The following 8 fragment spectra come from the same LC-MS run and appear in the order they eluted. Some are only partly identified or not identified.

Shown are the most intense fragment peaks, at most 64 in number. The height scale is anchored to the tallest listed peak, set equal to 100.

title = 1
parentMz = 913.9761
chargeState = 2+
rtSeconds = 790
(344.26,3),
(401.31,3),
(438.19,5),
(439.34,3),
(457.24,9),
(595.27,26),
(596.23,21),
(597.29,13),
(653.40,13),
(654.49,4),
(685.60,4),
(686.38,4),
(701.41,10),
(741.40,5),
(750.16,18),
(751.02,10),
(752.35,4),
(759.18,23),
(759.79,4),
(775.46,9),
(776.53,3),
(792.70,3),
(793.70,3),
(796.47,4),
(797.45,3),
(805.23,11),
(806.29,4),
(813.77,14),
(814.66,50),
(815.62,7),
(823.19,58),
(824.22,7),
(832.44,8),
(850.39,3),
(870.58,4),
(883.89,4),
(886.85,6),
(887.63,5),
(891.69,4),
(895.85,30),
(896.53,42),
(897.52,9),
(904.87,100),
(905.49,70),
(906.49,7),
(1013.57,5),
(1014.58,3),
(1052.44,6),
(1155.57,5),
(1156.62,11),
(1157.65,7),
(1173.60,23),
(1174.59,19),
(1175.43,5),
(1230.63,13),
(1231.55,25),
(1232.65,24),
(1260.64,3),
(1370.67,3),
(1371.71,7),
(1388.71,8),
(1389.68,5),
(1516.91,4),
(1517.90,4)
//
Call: QLRQASETGSDSKKKY as its M+1 isotope, probability 0.99
Monoisotopic mass: 1824.9330 Da | Share of listed intensity explained: 43% | Bond coverage: 7 of 15 | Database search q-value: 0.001 | Taxon: Homo sapiens | Residues the ladder does not order: Q1-E7, G9-D11
Explained peaks: y3 (438.19); y8^2+ (457.24); y5 (653.40); y5 13C (654.49); b14^2+ (759.18); b7-17 (796.47); b15^2+ (823.19); b8-18 (896.53); parent-18^2+ (904.87); y9 (1013.57); y9 13C (1014.58); b11-18 (1155.57); b11-17 (1156.62); b11-17 13C (1157.65); b11 (1173.60); b11 13C (1174.59); b12 (1260.64); b13-18 (1370.67); b13-17 (1371.71); b13 (1388.71); b13 13C (1389.68); b14 (1516.91)

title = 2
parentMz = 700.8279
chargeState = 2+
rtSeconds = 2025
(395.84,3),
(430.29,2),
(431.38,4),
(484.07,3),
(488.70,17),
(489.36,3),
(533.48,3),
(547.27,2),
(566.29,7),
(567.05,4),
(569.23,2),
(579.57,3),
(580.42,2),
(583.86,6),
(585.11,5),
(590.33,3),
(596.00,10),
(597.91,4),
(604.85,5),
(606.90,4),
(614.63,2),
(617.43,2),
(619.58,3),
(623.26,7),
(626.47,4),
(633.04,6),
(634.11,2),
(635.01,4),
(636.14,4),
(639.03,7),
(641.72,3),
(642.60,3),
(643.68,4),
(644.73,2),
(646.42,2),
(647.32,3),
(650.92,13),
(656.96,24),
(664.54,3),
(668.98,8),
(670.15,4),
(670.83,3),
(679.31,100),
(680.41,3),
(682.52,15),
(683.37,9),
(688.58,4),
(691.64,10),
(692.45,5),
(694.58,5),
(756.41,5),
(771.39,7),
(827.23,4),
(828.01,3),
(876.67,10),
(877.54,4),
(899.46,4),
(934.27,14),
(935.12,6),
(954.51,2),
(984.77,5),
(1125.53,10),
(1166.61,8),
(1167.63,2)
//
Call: SM[Oxidation]GPIQAN[Deamidated]HTGTGL, probability 0.50; or SM[Oxidation]GPIQAN[Deamidated]HTGTGI, probability 0.50
The I/L forms fit the peaks equally well.
Explained peaks (first sequence): y5-18 (430.29); parent-18^2+ (691.64); y8 (771.39); y9 (899.46); y12 (1166.61); y12 13C (1167.63)

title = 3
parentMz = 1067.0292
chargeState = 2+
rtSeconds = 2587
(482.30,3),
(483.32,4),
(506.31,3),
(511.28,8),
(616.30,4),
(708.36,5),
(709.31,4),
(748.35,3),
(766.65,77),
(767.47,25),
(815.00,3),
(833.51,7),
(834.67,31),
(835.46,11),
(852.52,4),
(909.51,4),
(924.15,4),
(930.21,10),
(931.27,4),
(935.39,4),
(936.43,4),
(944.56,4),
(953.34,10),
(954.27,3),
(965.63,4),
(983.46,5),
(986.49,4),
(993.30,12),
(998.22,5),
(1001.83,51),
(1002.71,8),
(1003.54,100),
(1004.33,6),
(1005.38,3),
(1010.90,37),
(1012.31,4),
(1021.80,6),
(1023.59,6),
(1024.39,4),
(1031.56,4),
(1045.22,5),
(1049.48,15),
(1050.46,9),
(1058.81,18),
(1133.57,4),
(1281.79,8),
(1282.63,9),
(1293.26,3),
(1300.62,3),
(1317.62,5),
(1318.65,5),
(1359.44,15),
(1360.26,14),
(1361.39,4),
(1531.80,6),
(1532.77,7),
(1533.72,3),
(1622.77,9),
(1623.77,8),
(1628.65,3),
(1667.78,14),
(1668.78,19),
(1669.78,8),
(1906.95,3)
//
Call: RAPGEGPQVAC[Carbamidomethyl]TGPPSAPRN[Deamidated]L, probability 0.75
Explained peaks: b5 (511.28); y8-18 (834.67); y8 (852.52); y9 (909.51); y19^2+ (953.34); b20^2+ (1001.83); y10 (1010.90); b13 (1281.79); y16 (1622.77); y16 13C (1623.77)

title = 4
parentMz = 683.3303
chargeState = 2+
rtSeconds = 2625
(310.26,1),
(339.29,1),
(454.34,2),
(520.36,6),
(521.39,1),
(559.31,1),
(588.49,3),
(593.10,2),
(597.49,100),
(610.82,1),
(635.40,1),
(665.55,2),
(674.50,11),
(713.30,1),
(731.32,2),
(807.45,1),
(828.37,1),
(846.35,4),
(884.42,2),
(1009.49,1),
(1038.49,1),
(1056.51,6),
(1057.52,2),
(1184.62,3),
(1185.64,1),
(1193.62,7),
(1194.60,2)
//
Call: ATPSSN[Deamidated]ATDPLKY, probability 0.98
Monoisotopic mass: 1364.6460 Da | Share of listed intensity explained: 92% | Bond coverage: 6 of 12 | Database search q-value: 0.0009 | Taxon: Homo sapiens | Residues the ladder does not order: A1-T2, P3-N6, A7-T8, P10-L11
Explained peaks: y4 (520.36); y4 13C (521.39); b6 (559.31); y11-18^2+ (588.49); y11^2+ (597.49); y5 (635.40); parent-18^2+ (674.50); b8-18 (713.30); b8 (731.32); b9-18 (828.37); b9 (846.35); b11-18 (1038.49); b11 (1056.51); b11 13C (1057.52); b12 (1184.62); b12 13C (1185.64); y11 (1193.62); y11 13C (1194.60)

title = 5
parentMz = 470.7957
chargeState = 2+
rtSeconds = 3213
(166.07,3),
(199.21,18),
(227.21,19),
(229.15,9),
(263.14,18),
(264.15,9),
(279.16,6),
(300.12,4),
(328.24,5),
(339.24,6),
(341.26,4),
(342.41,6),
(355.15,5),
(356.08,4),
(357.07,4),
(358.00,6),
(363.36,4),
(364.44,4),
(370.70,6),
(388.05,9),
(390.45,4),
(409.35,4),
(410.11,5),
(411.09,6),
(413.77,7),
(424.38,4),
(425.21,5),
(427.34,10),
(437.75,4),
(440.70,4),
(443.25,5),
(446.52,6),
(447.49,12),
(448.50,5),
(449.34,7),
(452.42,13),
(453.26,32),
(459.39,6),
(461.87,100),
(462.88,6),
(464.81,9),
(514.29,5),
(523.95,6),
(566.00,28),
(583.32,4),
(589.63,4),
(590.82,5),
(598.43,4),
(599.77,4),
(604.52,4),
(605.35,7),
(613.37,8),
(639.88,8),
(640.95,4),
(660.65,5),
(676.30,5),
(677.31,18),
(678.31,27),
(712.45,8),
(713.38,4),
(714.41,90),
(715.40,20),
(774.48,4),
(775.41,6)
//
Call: LITVREPL, probability 0.99
Monoisotopic mass: 939.5753 Da | Share of listed intensity explained: 45% | Bond coverage: 5 of 7 | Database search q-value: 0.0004 | Taxon: Homo sapiens | Residues the ladder does not order: P7-L8
Explained peaks: a2 (199.21); b2 (227.21); y2 (229.15); b3 (328.24); b4-18 (409.35); b4 (427.34); parent-18^2+ (461.87); y4 (514.29); b5 (583.32); y5 (613.37); b6 (712.45); b6 13C (713.38); y6 (714.41); y6 13C (715.40)

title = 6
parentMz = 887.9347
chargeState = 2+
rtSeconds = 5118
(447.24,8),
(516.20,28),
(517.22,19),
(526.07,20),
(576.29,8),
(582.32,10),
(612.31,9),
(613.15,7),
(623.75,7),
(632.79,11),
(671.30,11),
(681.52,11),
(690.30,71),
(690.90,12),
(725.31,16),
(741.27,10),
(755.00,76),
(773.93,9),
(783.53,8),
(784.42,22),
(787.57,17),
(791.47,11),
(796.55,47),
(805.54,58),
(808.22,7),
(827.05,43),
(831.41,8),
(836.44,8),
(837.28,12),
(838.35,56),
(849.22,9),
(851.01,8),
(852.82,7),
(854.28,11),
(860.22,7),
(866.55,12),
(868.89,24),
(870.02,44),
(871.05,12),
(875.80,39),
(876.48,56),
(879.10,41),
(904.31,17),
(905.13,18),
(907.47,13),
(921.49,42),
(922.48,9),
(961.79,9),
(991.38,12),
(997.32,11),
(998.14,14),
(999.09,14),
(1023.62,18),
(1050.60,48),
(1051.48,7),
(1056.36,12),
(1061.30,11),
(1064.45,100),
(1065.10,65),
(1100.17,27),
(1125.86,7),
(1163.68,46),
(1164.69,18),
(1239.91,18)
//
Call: DLTANRLHEITN[Deamidated]ETF, probability 0.95
Monoisotopic mass: 1773.8533 Da | Share of listed intensity explained: 30% | Bond coverage: 8 of 14 | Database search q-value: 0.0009 | Taxon: Homo sapiens | Residues the ladder does not order: D1-L2, T3-R6, T11-E13
Explained peaks: y5 (612.31); b6 (671.30); y6 (725.31); b13^2+ (755.00); y13^2+ (773.93); b7 (784.42); b14^2+ (805.54); y7 (854.28); parent-18^2+ (879.10); b8 (921.49); b8 13C (922.48); y8 (991.38); b9 (1050.60); b9 13C (1051.48); b10 (1163.68); b10 13C (1164.69)

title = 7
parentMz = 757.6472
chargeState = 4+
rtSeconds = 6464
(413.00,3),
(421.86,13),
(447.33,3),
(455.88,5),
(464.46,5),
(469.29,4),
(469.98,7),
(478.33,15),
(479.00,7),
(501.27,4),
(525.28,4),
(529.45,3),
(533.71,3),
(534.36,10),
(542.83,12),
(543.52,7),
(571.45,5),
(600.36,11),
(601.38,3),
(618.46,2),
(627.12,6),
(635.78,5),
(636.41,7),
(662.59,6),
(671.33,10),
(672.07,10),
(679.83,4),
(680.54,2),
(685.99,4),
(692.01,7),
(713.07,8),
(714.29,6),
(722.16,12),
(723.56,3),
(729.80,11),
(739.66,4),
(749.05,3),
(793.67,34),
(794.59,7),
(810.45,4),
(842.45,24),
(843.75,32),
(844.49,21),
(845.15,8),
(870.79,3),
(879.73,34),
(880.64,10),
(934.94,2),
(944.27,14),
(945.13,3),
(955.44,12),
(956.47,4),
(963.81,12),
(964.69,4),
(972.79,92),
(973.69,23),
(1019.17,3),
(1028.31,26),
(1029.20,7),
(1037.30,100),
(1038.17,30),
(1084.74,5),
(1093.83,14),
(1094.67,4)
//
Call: RADGTVNQIEGEATPVN[Deamidated]LTEPAKLEVKF, probability 0.40
Explained peaks: b8^2+ (421.86); b9^2+ (478.33); b5 (501.27); b10^2+ (542.83); b6 (600.36); b6 13C (601.38); b13^2+ (671.33); b14^2+ (722.16); y20^3+ (729.80); y14^2+ (793.67); b8 (842.45); y16^2+ (879.73); y17^2+ (944.27); b9 (955.44); b9 13C (956.47); y18^2+ (972.79); y19-18^2+ (1028.31); y19^2+ (1037.30); y20^2+ (1093.83)

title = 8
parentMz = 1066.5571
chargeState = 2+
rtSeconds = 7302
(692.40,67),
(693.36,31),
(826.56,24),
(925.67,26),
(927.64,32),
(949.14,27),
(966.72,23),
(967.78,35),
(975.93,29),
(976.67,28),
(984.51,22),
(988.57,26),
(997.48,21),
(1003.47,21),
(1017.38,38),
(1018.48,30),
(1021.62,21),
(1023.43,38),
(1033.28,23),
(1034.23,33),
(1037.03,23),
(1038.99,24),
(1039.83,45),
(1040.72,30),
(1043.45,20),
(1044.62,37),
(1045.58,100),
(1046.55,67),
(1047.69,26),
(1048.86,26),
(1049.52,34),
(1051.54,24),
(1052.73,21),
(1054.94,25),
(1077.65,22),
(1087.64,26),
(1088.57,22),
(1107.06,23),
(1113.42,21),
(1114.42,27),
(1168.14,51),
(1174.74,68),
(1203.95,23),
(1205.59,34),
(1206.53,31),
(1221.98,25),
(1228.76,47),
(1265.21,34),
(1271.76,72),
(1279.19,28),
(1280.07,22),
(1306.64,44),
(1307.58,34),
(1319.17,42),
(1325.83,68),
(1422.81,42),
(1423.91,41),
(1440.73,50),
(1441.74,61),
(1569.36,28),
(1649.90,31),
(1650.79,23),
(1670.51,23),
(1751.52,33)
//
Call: VIGIGTSVVTC[Carbamidomethyl]PQQPSLGGVY, probability 0.60
Explained peaks: y7 (692.40); y7 13C (693.36); b9 (826.56); b10 (927.64); y10 (1045.58); y10 13C (1046.55); b11 (1087.64); b11 13C (1088.57); y11 (1205.59); y11 13C (1206.53); y12 (1306.64); y12 13C (1307.58); b14-18 (1422.81); b14-18 13C (1423.91); b14 (1440.73)

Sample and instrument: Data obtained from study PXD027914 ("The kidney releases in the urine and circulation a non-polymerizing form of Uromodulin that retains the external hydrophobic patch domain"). Derived from Homo sapiens. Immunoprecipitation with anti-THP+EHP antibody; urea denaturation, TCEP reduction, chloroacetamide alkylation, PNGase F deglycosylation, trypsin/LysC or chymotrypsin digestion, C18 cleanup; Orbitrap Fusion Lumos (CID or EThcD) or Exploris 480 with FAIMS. Recorded for this sample: method: Orbitrap Fusion Lumos, chymotrypsin digest, CID. Proteins were digested with chymotrypsin. The peptide ions were fragmented by CID. Fragment tolerance: 0.5 m/z.